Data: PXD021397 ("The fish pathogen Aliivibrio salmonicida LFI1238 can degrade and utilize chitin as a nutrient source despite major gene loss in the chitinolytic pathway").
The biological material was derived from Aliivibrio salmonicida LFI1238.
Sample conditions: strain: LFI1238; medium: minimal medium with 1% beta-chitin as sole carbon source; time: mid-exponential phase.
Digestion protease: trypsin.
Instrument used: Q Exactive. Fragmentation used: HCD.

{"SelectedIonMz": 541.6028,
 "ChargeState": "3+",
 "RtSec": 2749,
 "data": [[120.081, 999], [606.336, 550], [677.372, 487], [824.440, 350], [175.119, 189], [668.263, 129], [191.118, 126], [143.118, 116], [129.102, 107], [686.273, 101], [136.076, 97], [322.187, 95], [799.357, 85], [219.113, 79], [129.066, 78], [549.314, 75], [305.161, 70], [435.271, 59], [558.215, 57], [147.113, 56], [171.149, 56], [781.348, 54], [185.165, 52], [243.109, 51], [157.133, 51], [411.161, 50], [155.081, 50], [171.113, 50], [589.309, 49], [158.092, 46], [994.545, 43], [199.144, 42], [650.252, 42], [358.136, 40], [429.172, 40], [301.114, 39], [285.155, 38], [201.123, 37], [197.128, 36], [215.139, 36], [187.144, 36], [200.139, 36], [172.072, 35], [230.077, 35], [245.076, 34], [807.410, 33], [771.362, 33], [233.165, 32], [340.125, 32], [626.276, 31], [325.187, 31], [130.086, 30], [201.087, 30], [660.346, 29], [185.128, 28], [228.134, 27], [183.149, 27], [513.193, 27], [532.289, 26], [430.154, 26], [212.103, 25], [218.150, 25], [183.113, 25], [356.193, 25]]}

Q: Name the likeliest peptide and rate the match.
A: AGAGGDEAGIFAGNLFR, high, 99%

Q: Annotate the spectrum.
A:
ion	m/z
F immonium	120.081
b2	129.066
internal-GI-CO	143.118
y1-NH3	158.092
internal-GI	171.113
internal-GN	172.072
y1	175.119
internal-FA-CO	191.118
internal-NL-CO	200.139
internal-EA	201.087
internal-FA	219.113
internal-NL	228.134
internal-GGD	230.077
internal-AGN	243.109
internal-DE	245.076
internal-GNL	285.155
internal-AGGD	301.114
y2-NH3	305.161
y2	322.187
internal-AGNL	356.193
b6-H2O	411.161
b6	429.172
y3	435.271
y4-NH3	532.289
y4	549.314
b7	558.215
y5-NH3	589.309
y5	606.336
y6-NH3	660.346
b9-H2O	668.263
y6	677.372
b9	686.273
a10	771.362
b10-H2O	781.348
b10	799.357
y7-NH3	807.410
y7	824.440
y9	994.545

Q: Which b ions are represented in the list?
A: b2, b6, b7, b9 and b10.